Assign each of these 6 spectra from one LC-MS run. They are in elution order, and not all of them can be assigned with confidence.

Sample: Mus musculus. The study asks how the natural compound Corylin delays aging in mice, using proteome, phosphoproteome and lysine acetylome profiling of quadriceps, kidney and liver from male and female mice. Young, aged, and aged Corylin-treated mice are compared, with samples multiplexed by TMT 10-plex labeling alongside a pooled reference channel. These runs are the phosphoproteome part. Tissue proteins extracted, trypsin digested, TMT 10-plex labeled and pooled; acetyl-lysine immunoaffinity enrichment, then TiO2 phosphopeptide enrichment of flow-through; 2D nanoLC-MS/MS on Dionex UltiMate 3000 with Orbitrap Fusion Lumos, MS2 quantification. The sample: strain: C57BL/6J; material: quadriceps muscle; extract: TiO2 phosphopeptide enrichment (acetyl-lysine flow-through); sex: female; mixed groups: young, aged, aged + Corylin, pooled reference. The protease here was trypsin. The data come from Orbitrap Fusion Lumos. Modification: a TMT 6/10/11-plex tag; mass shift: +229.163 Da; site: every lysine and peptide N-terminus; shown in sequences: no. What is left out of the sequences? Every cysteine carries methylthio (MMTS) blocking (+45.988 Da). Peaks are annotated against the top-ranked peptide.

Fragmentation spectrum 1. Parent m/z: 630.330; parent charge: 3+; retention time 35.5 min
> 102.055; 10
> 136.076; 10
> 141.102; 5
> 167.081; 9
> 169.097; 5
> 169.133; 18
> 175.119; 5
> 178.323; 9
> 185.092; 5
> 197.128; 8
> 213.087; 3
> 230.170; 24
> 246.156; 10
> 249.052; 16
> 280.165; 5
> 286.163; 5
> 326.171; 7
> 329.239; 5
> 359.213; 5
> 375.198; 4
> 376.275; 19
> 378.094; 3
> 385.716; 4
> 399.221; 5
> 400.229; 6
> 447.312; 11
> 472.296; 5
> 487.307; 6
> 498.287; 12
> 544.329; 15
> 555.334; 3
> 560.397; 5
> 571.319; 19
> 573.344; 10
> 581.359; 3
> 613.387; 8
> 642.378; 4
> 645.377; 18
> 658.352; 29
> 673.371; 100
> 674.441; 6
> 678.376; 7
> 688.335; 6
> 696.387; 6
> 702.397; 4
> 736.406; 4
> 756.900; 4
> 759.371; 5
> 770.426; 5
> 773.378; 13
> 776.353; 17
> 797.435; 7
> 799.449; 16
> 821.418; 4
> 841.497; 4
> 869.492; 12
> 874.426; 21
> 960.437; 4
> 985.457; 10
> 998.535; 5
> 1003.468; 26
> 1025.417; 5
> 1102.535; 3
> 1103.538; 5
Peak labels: no assignments
Candidates: none found

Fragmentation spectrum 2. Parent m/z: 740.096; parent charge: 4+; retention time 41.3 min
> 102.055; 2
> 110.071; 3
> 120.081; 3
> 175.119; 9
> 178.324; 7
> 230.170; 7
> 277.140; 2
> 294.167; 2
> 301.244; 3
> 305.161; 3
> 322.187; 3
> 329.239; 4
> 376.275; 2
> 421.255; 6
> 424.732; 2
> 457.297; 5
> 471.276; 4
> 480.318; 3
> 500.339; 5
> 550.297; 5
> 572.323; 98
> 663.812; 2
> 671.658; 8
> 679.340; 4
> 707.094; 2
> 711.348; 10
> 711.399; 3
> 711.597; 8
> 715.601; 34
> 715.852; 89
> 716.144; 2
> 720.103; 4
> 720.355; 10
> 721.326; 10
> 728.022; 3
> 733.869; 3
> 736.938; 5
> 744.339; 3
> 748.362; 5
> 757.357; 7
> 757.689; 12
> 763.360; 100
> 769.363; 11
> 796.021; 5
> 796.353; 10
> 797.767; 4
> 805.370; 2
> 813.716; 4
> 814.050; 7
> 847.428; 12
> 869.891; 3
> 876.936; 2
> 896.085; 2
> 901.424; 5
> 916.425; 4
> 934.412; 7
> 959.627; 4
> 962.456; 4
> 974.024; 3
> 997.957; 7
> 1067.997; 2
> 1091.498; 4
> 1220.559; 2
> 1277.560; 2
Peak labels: no assignments
Candidates: not identified

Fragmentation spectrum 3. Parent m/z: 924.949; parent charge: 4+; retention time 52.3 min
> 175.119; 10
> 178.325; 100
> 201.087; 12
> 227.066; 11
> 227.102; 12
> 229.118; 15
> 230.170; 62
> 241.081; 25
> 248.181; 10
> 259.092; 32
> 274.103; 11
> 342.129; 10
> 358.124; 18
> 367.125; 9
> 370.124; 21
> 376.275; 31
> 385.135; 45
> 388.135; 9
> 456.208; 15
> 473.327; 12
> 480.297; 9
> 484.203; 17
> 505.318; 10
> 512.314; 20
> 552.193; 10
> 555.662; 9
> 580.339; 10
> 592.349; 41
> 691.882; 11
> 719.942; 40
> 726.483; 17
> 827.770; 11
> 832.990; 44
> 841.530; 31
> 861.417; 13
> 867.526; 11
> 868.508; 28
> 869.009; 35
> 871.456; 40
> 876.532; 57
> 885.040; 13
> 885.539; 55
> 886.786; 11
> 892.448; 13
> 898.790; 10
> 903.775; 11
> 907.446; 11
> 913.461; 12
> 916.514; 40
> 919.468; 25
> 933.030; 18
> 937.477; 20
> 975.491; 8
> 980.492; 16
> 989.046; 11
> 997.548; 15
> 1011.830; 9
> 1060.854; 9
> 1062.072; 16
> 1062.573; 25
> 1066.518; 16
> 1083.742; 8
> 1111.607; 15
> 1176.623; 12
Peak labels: no assignments
Candidates: none found

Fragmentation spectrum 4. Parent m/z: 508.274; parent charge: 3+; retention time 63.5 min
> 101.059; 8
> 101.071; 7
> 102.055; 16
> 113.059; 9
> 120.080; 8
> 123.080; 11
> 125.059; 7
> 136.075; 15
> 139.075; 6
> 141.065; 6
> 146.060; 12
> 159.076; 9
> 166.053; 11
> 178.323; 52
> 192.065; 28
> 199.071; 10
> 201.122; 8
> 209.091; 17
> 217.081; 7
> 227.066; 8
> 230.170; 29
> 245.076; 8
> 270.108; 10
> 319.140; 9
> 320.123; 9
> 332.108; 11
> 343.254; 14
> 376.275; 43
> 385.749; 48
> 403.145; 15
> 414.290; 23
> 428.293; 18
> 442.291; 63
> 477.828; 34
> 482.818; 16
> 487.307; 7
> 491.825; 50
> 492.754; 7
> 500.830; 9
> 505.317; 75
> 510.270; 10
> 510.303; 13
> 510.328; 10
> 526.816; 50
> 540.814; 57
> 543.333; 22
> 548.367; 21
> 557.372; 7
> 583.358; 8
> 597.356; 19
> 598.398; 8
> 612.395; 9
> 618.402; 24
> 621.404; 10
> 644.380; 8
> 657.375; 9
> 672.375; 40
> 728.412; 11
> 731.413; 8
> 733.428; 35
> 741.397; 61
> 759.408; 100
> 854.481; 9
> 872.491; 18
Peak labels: no assignments
Candidates: no peptide assigned

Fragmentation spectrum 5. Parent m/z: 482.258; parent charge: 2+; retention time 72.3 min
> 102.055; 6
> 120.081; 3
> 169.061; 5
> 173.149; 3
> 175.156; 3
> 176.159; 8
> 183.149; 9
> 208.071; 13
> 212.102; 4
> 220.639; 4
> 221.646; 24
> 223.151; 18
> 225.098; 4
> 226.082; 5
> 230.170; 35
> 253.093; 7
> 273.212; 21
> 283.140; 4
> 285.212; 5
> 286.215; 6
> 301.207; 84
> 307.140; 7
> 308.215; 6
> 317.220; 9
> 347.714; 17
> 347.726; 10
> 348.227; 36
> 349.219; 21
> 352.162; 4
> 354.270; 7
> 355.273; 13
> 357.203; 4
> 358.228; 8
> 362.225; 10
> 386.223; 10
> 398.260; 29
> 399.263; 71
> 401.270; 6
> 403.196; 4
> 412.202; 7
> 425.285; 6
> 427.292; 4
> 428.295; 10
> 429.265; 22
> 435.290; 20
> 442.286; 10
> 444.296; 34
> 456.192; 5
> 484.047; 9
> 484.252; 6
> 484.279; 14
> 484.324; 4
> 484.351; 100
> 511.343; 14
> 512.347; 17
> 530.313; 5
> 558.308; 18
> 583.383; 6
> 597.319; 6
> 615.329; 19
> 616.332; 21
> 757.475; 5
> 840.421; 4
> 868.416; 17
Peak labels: no assignments
Candidates: no reliable match

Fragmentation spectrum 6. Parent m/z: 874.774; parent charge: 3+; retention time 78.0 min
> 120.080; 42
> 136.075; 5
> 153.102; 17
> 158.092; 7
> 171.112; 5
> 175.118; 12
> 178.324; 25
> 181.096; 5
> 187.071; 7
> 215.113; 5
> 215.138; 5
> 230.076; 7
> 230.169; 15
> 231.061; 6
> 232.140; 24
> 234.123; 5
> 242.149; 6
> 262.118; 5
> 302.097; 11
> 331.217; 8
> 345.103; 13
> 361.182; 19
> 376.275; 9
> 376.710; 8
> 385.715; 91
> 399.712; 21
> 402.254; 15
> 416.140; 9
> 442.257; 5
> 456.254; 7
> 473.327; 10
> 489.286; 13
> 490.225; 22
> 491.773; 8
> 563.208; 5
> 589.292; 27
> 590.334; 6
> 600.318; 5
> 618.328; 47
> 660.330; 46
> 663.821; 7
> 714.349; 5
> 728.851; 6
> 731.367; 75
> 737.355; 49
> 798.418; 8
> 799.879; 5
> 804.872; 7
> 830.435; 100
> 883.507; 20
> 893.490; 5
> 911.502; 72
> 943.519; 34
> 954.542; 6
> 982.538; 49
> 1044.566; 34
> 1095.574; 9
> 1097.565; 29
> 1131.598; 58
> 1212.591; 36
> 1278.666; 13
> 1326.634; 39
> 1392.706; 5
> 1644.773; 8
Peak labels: no assignments
Candidates: none found